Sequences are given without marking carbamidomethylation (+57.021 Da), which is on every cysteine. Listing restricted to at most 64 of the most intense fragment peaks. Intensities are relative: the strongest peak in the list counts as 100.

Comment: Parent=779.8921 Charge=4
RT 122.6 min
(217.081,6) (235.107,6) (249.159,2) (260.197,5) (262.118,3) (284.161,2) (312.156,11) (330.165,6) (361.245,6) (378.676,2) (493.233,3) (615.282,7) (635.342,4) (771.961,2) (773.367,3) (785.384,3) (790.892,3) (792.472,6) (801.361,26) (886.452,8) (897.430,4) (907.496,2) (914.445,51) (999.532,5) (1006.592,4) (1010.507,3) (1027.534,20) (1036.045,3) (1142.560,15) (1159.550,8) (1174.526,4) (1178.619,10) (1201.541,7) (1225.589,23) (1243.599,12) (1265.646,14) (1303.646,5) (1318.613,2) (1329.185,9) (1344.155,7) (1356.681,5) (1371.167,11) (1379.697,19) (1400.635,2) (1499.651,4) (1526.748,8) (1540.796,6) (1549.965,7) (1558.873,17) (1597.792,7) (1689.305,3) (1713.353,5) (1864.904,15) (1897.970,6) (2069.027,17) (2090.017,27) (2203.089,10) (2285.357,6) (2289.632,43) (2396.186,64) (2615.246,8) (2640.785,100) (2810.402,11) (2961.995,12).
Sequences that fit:
1. NTDRQWLIDTLYAFNSGDVDRFQTLK, 0.99
Calculated monoisotopic mass: 3115.5363 Da; Precursor error: +1.0 ppm; Intensity explained: 44%; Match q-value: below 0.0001; Protein match: 26S proteasome non-ATPase regulatory subunit 13 (Psmd13, B0BN93); Residues: 227-252; Observed mass: 3115.539 Da; Residues the ladder does not order: N1-Q5, G17-V19, R21-Q23, L25-K26
Labelled peaks: 235.107 is b4-18^2 | 260.197 is y2 | 312.156 is internal-IDT-18 | 330.165 is internal-IDT | 361.245 is y3 | 615.282 is b5 | 773.367 is a6 | 790.892 is y14-17^2 | 792.472 is y6 | 801.361 is b6 | 886.452 is a7 | 897.430 is b7-17 | 907.496 is y7 | 914.445 is b7 | 999.532 is a8 | 1010.507 is b8-17 | 1027.534 is b8 | 1142.560 is b9 | 1178.619 is y10 | 1225.589 is b10-18 | 1243.599 is b10 | 1265.646 is y11 | 1356.681 is b11 | 1379.697 is y12 | 1526.748 is y13 | 1597.792 is y14 | 2090.017 is y18 | 2203.089 is y19

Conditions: In terms of species, the sample is from Rattus norvegicus. For digestion, trypsin was used. The mass spectrometer used for acquisition was Q Exactive.